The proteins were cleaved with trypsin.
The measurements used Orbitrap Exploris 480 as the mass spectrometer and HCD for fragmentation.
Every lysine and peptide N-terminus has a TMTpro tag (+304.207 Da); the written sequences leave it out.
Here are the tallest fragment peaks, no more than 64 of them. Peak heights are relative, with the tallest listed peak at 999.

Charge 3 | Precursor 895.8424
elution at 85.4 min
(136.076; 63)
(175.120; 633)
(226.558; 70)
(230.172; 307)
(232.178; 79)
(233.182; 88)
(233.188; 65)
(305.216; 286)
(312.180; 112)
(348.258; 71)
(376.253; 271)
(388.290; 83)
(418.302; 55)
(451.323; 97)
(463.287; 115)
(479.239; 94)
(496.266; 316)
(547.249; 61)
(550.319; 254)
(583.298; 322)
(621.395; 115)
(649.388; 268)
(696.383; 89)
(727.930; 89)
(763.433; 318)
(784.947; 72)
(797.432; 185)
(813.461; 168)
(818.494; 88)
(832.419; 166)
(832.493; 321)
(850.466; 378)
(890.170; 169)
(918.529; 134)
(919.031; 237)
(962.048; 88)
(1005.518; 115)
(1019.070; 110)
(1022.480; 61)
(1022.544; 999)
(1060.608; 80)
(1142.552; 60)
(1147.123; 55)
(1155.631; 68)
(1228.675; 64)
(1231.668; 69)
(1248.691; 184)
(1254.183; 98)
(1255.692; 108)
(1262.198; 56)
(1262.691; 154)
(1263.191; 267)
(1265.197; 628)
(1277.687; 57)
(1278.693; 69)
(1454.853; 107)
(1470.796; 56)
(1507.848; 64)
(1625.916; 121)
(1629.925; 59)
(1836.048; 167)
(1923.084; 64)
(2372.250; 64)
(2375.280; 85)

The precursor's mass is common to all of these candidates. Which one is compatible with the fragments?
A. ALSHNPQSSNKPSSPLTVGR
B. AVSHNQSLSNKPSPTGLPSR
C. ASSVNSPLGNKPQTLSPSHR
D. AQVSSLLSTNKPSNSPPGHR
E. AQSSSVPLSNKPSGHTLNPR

C, namely ASSVNSPLGNKPQTLSPSHR.

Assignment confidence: confident
What each peak is: 175.120 y1; 305.216 cleaved tag; 312.180 y2; 348.258 a1; 376.253 b1; 463.287 b2; 479.239 y4-NH3; 496.266 y4; 550.319 b3; 583.298 y5; 621.395 a4; 649.388 b4; 696.383 y6; 727.930 y10(2+); 763.433 b5; 784.947 y11(2+); 797.432 y7; 813.461 y12(2+); 832.493 b11(2+); 850.466 b6; 890.170 p-NH3(3+); 918.529 y14(2+); 919.031 y14(2+) iso1; 962.048 y15(2+); 1005.518 y9-NH3; 1019.070 y16(2+); 1022.544 y9; 1060.608 b8; 1147.123 y19-NH3(2+); 1155.631 y19(2+); 1231.668 b10; 1454.853 y10; 1625.916 y12; 1836.048 y14; 1923.084 y15